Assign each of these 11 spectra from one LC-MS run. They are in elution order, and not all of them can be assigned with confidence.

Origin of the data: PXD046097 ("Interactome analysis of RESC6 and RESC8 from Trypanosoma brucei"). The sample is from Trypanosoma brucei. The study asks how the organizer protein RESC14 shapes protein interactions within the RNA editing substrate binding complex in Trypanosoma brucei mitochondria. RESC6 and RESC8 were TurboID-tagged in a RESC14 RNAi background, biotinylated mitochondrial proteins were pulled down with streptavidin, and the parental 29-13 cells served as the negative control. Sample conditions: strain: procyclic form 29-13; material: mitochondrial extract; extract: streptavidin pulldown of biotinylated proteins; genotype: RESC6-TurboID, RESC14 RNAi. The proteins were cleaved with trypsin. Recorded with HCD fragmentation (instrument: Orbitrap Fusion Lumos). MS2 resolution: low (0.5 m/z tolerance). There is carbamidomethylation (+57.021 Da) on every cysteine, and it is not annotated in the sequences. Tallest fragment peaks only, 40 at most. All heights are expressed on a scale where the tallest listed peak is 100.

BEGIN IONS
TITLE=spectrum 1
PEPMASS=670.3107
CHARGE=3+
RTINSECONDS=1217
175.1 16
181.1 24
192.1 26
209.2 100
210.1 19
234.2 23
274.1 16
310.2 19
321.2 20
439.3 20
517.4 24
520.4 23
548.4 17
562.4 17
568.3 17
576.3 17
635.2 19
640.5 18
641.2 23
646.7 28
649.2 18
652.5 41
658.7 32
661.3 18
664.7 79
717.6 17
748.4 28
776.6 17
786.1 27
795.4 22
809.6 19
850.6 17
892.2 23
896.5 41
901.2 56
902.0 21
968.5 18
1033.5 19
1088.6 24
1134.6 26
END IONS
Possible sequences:
* AHTEHSLVTHTCDQASSK - 0.99
Modified residues: only the fixed ones | Mass error: +1.7 ppm | Matched intensity: 61% | Protein: Uncharacterized protein (Tb03.25B21.30, Q57XK5)
What each peak is:
- y2, 234.2
- y3, 321.2
- y5, 520.4
- y7, 795.4
- y8, 896.5
- y9, 1033.5
- y9++, 517.4
- y10, 1134.6
- y13++, 717.6
- y14++, 786.1
- y15++, 850.6
- y16++, 901.2
- b2, 209.2
- b3, 310.2
- b4, 439.3
- b5, 576.3
- b14++, 809.6
- a2, 181.1
- a7, 748.4
- a5 or b10-H2O++, 548.4
- precursor-H2O+++, 664.7

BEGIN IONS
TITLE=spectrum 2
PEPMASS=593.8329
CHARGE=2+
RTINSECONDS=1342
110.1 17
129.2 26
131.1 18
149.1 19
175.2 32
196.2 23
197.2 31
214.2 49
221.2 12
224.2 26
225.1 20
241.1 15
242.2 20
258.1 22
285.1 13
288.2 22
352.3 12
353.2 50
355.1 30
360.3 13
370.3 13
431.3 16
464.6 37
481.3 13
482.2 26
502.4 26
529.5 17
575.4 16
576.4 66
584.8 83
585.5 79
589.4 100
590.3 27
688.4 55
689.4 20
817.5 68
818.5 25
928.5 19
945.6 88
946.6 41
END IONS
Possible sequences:
* QLQEVSAAGKR - 0.99
Modified residues: none | Mass error: +3.9 ppm | Matched intensity: 63% | Protein: EngB-type G domain-containing protein (Tb07.22O10.800, Q57XL1)
What each peak is:
- y1, 175.2
- y3, 360.3
- y4, 431.3
- y5, 502.4
- y6, 589.4
- y7, 688.4
- y8, 817.5
- y9, 945.6
- b2, 242.2
- b3, 370.3
- y9-NH3, 928.5
- b2-H2O, 224.2
- b3-H2O, 352.3
- b3-NH3, 353.2
- b4-H2O, 481.3
- b4-NH3, 482.2
- a2, 214.2
- precursor-H2O++, 584.8
- y6 isotope, 590.3
- y7 isotope, 689.4
- y8 isotope, 818.5
- y9 isotope, 946.6

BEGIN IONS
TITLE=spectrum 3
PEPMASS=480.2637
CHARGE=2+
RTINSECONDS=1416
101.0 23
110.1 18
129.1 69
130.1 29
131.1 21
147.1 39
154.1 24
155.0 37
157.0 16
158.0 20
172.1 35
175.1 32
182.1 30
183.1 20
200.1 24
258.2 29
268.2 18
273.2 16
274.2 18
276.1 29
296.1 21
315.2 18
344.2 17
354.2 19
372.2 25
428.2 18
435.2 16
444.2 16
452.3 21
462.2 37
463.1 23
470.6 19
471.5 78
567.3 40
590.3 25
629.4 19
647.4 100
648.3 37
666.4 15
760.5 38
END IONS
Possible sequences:
* QAIGTNVEK - 0.99
Modified residues: none | Mass error: +4.7 ppm | Matched intensity: 55% | Protein: Uncharacterized protein (Tb11.02.5570, Q384P8)
What each peak is:
- y1, 147.1
- y2, 276.1
- y5, 590.3
- y6, 647.4
- y7, 760.5
- b2, 200.1
- y1-H2O, 129.1
- y2-H2O, 258.2
- y6-H2O, 629.4
- b2-H2O, 182.1
- b6-H2O, 567.3
- b7-H2O, 666.4
- a1, 101.0
- a2, 172.1
- precursor-H2O++, 471.5
- y6 isotope, 648.3

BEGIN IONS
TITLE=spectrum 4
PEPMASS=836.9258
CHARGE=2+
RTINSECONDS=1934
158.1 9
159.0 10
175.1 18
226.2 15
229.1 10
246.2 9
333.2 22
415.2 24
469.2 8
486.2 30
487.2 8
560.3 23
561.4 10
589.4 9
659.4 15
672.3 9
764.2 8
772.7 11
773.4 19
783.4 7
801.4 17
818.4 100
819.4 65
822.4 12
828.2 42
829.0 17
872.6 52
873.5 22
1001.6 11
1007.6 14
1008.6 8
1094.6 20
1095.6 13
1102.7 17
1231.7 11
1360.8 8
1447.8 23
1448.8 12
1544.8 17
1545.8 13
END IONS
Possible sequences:
* KPSEETEPSVTEAIR - 0.98
Modified residues: none | Mass error: +3.3 ppm | Matched intensity: 42% | Protein: Uncharacterized protein (Tb10.26.0630, Q389K6)
What each peak is:
- y1, 175.1
- y5, 589.4
- y8, 872.6
- y9, 1001.6
- y10, 1102.7
- y11, 1231.7
- y12, 1360.8
- y13, 1447.8
- y14, 1544.8
- b2, 226.2
- b6, 672.3
- b7, 801.4
- y1-NH3, 158.1
- y14-H2O++, 764.2
- b7-H2O, 783.4
- precursor-H2O++, 828.2
- y8 isotope, 873.5
- y13 isotope, 1448.8
- y14 isotope, 1545.8

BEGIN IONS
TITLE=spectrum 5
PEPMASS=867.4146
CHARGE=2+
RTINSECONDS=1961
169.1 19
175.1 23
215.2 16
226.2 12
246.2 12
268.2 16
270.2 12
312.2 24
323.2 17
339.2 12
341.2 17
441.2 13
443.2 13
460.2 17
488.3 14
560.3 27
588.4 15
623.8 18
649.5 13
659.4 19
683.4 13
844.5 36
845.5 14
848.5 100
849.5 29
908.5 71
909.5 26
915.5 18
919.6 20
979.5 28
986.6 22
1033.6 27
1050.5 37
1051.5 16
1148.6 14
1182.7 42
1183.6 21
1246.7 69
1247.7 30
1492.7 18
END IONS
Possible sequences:
* FDGPAPVAAPQSM(ox)NSTK - 0.90
Modified residues: oxidation on M13 | Mass error: +3.2 ppm | Matched intensity: 38% | Protein: LysM domain-containing protein (Tb05.45E22.300, Q57Z45)
What each peak is:
- y6, 683.4
- y8, 908.5
- y9, 979.5
- y10, 1050.5
- y12, 1246.7
- y12++, 623.8
- y13++, 659.4
- b5, 488.3
- a5, 460.2
- b11-H2O or y10-NH3, 1033.6
- y8 isotope, 909.5
- y12 isotope, 1247.7

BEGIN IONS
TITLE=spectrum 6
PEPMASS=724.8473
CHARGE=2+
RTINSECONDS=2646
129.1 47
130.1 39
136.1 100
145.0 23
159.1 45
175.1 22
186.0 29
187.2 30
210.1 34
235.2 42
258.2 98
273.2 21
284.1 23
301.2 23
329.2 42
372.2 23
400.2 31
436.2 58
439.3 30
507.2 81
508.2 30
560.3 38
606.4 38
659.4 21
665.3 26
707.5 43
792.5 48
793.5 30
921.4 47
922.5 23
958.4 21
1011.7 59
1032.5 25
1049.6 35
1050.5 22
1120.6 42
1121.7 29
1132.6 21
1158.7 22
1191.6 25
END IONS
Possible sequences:
* SGLAAQEWVACEK - 0.99
Modified residues: only the fixed ones | Mass error: +2.4 ppm | Matched intensity: 58% | Protein: RNA-editing ligase 1, mitochondrial (REL1, P86927)
What each peak is:
- y3, 436.2
- y4, 507.2
- y5, 606.4
- y6, 792.5
- y7, 921.4
- y8, 1049.6
- y9, 1120.6
- y10, 1191.6
- b2, 145.0
- b3, 258.2
- b4, 329.2
- b5, 400.2
- y1-H2O, 129.1
- y8-NH3, 1032.5
- a4, 301.2
- a5, 372.2
- imm W, 159.1
- y4 isotope, 508.2
- y6 isotope, 793.5
- y7 isotope, 922.5
- y8 isotope, 1050.5
- y9 isotope, 1121.7

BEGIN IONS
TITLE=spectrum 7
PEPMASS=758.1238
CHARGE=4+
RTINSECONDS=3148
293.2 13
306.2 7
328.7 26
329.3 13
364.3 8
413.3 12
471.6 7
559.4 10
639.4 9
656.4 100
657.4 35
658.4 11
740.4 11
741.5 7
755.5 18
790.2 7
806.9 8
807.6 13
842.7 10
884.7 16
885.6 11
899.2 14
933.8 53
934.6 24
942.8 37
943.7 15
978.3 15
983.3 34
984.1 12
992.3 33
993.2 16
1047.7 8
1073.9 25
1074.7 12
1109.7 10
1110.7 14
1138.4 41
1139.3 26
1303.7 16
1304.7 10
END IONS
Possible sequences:
* FSFLSDPSERHPPDALSVYEVPNNSPK - 0.90
Modified residues: none | Mass error: +3.1 ppm | Matched intensity: 70% | Protein: SET domain-containing protein (Tb04.1D20.170, Q57Y34)
What each peak is:
- y5, 559.4
- y6, 656.4
- y6++, 328.7
- y7, 755.5
- y8, 884.7
- y9, 1047.7
- b11, 1303.7
- b15++, 842.7
- b16++, 899.2
- b17++, 942.8
- b18++, 992.3
- b19++, 1073.9
- b20++, 1138.4
- y6-NH3, 639.4
- y20-H2O++, 1109.7
- b3-H2O, 364.3
- b17-H2O++, 933.8
- b18-H2O++, 983.3
- b13-H2O++ or y20-H2O+++, 740.4
- y6 isotope, 657.4
- y8 isotope, 885.6
- b11 isotope, 1304.7

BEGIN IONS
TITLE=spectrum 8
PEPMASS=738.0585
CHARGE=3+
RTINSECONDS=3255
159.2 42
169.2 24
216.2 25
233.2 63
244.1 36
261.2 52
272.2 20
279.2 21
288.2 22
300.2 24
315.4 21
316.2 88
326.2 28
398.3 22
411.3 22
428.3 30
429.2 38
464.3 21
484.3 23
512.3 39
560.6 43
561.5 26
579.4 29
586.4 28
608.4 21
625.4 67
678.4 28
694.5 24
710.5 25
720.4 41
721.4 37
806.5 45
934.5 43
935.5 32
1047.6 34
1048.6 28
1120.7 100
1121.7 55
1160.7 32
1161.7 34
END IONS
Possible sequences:
* M(ox)LGVGASSLFLPVSHNPTVNR - 0.60
* something unlisted - 0.40
What each peak is:
- y5, 586.4
- y9++, 512.3
- y10, 1120.7
- y10++, 560.6
- b2, 261.2
- y2-NH3, 272.2
- y11-H2O++, 608.4
- b3-H2O, 300.2
- a2, 233.2
- y10 isotope, 1121.7

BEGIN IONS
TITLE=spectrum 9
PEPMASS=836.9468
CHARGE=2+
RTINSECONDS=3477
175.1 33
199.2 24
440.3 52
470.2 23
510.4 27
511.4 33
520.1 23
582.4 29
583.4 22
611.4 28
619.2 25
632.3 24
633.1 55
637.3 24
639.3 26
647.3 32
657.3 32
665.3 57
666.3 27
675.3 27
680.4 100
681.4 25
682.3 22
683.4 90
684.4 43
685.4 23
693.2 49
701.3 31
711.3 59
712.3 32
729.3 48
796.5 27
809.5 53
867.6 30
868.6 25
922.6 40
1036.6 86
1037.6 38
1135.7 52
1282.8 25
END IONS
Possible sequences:
* VGFSFVNLEPISHAR - 0.99
Modified residues: none | Mass error: +3.4 ppm | Matched intensity: 34% | Protein: Terminal uridylyltransferase 1 (KRET1, Q8WQX5)
What each peak is:
- y1, 175.1
- y4, 470.2
- y5, 583.4
- y6, 680.4
- y7, 809.5
- y8, 922.6
- y9, 1036.6
- y10, 1135.7
- y11, 1282.8
- b6, 637.3
- y6 isotope, 681.4
- y9 isotope, 1037.6

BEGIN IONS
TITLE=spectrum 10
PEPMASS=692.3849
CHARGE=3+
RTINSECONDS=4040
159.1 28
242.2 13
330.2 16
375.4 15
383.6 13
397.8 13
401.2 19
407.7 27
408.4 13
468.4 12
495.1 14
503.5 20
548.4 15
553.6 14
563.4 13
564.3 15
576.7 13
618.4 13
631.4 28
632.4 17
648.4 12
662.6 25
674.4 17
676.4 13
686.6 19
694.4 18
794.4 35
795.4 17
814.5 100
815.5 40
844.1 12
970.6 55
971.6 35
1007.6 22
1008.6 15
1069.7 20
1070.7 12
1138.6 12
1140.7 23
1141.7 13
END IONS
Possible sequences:
* QAFAYILQAVGVPVDEAKR - 0.90
Modified residues: none | Mass error: +5.7 ppm | Matched intensity: 62% | Protein: Uncharacterized protein (Tb07.27E10.570, Q57ZG1)
What each peak is:
- y4, 503.5
- y5, 618.4
- y7, 814.5
- y7++, 407.7
- y9, 970.6
- y10, 1069.7
- y11, 1140.7
- b6, 694.4
- b8++, 468.4
- b12++, 631.4
- b3-NH3, 330.2
- b4-NH3, 401.2
- b5-H2O, 563.4
- b5-NH3, 564.3
- b6-H2O, 676.4
- b10++ or y15+++, 553.6
- precursor-H2O+++, 686.6
- y7 isotope, 815.5
- y9 isotope, 971.6
- y10 isotope, 1070.7
- y11 isotope, 1141.7

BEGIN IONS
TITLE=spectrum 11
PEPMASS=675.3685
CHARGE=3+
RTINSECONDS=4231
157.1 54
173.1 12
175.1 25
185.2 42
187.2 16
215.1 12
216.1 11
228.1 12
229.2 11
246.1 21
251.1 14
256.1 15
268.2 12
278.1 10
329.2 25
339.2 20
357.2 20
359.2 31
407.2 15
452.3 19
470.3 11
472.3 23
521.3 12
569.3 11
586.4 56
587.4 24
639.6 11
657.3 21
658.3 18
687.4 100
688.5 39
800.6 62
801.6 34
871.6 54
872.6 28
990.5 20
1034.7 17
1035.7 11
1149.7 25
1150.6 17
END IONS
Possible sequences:
* ALATINYQDYALTNLLAR - 0.99
Modified residues: none | Mass error: +4.9 ppm | Matched intensity: 83% | Protein: RNA-editing substrate-binding complex 8 protein HEAT repeats domain-containing protein (Tb10.6k15.0160, Q389W5)
What each peak is:
- y1, 175.1
- y2, 246.1
- y3, 359.2
- y4, 472.3
- y5, 586.4
- y6, 687.4
- y7, 800.6
- y8, 871.6
- y9, 1034.7
- y10, 1149.7
- y11++, 639.6
- b2, 185.2
- b3, 256.1
- b4, 357.2
- b5, 470.3
- b9, 990.5
- y5-NH3, 569.3
- b4-H2O, 339.2
- b5-H2O, 452.3
- a4, 329.2
- a2 or y1-H2O, 157.1
- y2-H2O or a3, 228.1
- y5 isotope, 587.4
- y6 isotope, 688.5
- y7 isotope, 801.6
- y8 isotope, 872.6
- y9 isotope, 1035.7
- y10 isotope, 1150.6